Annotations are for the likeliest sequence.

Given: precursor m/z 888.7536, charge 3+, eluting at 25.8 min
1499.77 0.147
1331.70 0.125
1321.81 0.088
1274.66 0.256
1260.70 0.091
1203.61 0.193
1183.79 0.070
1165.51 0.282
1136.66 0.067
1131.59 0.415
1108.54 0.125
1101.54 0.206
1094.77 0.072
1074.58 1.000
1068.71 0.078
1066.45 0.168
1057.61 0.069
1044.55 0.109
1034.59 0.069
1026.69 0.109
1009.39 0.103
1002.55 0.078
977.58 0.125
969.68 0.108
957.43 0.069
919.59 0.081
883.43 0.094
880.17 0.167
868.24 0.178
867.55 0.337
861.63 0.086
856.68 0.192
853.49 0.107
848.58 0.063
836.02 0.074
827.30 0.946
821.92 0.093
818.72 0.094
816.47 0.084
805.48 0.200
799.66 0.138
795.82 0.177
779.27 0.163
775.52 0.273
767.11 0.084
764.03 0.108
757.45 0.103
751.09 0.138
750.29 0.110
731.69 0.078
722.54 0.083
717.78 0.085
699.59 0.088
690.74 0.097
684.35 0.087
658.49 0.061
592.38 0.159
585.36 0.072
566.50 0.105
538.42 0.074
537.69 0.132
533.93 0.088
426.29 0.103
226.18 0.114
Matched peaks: 592.38 y5; 805.48 y7; 977.58 y9; 1074.58 y10; 1203.61 y11; 1274.66 y12; 1499.77 y14; 750.29 y14^2+; 957.43 y17^2+; 1094.77 y19^2+; 779.27 y20^3+; 1066.45 b8; 1165.51 b9; 731.69 b12^2+; 795.82 b13^2+; 1057.61 y10-NH3; 722.54 b12-H2O^2+; 533.93 b8^2+ or y15^3+
Suggested sequence: TVEM[+15.9949]HHEE[+57.0215]VPKAEPGDNVGFNVR [50%]; TVEM[+15.9949]HHE[+57.0215]EVPKAEPGDNVGFNVR [25%]; TVEM[+15.9949]H[+57.0215]HEEVPKAEPGDNVGFNVR [5%]; TVEM[+15.9949]HH[+57.0215]EEVPKAEPGDNVGFNVR [5%]
Observed mass: 2663.239 Da

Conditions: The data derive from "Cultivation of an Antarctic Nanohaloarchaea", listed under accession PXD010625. The sample: run type: fraction series; organism: Candidatus Nanohaloarchaeum antarcticus with Halorubrum lacusprofundi (enrichment co-culture); material: cells (whole cell protein extract); extract: SDS-PAGE gel slice, in-gel trypsin digest; fraction: gel slice 52-95 kDa. The protease used was trypsin. Spectra were acquired on Orbitrap Fusion Lumos. The fragment scans are low resolution (about ±0.5 m/z).